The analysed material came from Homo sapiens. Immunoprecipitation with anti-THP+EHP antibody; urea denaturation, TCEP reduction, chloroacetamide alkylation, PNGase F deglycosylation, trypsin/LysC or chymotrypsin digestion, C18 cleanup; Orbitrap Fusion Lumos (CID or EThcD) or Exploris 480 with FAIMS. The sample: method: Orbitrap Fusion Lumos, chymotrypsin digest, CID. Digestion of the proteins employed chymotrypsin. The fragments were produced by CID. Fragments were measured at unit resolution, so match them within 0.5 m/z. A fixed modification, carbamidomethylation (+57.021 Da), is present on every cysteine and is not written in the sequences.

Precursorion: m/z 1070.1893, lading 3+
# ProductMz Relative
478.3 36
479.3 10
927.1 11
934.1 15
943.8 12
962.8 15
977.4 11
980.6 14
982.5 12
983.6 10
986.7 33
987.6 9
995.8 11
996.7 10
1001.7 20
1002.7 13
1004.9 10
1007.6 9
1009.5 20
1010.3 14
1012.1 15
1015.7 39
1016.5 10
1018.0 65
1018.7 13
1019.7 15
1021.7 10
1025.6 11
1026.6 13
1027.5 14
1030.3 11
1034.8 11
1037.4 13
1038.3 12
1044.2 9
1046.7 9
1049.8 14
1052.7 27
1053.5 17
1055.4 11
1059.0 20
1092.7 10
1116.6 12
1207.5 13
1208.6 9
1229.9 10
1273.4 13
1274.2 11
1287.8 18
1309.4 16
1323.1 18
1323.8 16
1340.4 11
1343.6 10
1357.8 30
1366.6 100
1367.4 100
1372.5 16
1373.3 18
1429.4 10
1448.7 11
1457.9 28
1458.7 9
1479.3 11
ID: TGHGIVVSILDDGIEKNHPDLAGNYDPGASF, probability 90%
PTMs: none
Mass error: -0.4 ppm
Intensity explained: 32%
Protein's organism: Homo sapiens
Neutral mass: 3207.546 Da
Order taken from the database: T1-G2, H3-I5, G13-H18, P19-D26, P27-F31
Identified fragments: 478.3 y5, 479.3 y5 isotope, 943.8 b18²⁺ or b27³⁺, 977.4 b10, 1001.7 y19²⁺, 1018.0 y29³⁺, 1059.0 y20²⁺, 1092.7 b11, 1116.6 y21²⁺, 1207.5 b12, 1208.6 b12 isotope, 1229.9 y23²⁺, 1273.4 y24²⁺, 1323.8 y13, 1366.6 b26²⁺, 1372.5 y26²⁺